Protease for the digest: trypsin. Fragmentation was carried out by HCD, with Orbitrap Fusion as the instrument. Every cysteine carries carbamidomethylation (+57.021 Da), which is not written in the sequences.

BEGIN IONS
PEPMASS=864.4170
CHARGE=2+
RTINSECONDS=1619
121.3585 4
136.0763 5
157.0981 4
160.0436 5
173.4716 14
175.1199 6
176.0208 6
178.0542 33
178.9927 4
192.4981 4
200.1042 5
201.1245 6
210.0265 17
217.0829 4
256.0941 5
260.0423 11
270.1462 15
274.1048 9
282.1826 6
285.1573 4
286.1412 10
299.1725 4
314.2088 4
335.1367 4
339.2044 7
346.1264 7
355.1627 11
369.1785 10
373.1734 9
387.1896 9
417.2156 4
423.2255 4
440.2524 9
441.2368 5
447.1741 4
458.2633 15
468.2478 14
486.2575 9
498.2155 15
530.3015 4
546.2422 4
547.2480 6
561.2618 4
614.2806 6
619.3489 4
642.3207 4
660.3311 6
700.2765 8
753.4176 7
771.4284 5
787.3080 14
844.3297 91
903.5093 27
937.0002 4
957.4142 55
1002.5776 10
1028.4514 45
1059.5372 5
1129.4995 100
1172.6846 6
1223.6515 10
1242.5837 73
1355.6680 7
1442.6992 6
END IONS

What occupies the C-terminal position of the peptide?
Arginine (R)

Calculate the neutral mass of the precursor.
1726.819 Da, obtained as 2 × (m/z − 1.00728).

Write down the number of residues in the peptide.
Residue count: 16.

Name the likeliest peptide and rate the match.
VGESIITAIGSSDCYR (99%)

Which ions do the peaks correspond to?
  175.1199 y1
  498.2155 y3
  700.2765 y5
  787.3080 y6
  844.3297 y7
  957.4142 y8
  1028.4514 y9
  1129.4995 y10
  1242.5837 y11
  1355.6680 y12
  1442.6992 y13
  157.0981 b2
  286.1412 b3
  373.1734 b4
  486.2575 b5
  771.4284 b8
  355.1627 b4-H2O
  468.2478 b5-H2O
  753.4176 b8-H2O
  458.2633 a5
  201.1245 int(SI)
  217.0829 int(ES)
  256.0941 int(GES-H2O)
  274.1048 int(GES)
  314.2088 int(SII)
  387.1896 int(GESI)
  136.0763 immonium Y

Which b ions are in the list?
b2, b3, b4, b5 and b8.